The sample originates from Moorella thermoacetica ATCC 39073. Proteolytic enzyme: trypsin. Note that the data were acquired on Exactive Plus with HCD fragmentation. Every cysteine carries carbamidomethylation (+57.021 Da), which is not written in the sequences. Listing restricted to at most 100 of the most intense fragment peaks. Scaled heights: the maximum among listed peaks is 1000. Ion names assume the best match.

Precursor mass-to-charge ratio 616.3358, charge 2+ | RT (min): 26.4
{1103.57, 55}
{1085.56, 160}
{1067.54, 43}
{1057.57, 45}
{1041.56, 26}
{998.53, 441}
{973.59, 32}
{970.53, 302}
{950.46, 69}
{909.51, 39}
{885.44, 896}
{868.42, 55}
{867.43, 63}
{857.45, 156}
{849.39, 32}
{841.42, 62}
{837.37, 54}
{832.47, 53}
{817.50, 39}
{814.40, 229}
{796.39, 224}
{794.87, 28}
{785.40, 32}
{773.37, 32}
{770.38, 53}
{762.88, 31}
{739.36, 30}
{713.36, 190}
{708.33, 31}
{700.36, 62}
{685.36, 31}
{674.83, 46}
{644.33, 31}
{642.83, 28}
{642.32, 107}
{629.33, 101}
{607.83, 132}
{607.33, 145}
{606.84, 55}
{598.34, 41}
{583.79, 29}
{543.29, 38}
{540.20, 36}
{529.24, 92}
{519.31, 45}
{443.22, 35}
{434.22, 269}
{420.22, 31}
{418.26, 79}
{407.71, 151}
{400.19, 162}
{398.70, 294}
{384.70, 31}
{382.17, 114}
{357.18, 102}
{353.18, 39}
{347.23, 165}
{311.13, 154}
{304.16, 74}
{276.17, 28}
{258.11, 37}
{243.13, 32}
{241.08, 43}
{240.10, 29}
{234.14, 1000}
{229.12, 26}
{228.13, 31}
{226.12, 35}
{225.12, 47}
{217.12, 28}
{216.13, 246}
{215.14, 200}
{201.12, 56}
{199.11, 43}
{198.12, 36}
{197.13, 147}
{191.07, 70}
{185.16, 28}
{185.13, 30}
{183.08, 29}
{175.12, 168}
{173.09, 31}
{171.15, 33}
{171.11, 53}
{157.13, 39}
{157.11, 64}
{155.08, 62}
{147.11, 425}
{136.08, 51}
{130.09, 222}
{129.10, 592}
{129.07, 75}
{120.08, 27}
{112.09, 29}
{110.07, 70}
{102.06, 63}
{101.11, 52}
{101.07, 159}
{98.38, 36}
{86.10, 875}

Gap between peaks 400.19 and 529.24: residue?
The difference is 129.05, which corresponds to glutamate (E), residue mass 129.04.

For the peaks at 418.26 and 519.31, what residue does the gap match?
Gap of 101.05 observed, consistent with residue mass 101.05 for threonine (T).

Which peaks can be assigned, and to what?
ion	m/z
imm. L/I	86.10
imm. Q	101.07
imm. K	101.11
imm. E	102.06
imm. R-NH3	112.09
y1-H2O	129.10
y1-NH3	130.09
y1	147.11
int AT-H2O	155.08
int LA-CO	157.13
int AT	173.09
int LA	185.13
int IS	201.12
int EL-CO	215.14
y2-H2O	216.13
y2-NH3	217.12
int EL-H2O	225.12
y2	234.14
int EL	243.13
y3	347.23
b6(2+)	357.18
b7-H2O(2+)	398.70
b3	400.19
b7(2+)	407.71
y4	418.26
b8-H2O(2+)	434.22
b8(2+)	443.22
y5	519.31
b4	529.24
b10(2+)	543.29
p-H2O(2+)	607.33
p-NH3(2+)	607.83
b5	642.32
a6	685.36
b6	713.36
b7-H2O	796.39
b7	814.40
y8	832.47
a8	857.45
b8-H2O	867.43
b8-NH3	868.42
b8	885.44
a9	970.53
b9	998.53
a10	1057.57
b10	1085.56

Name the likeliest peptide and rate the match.
* RQDELATAISK | 0.99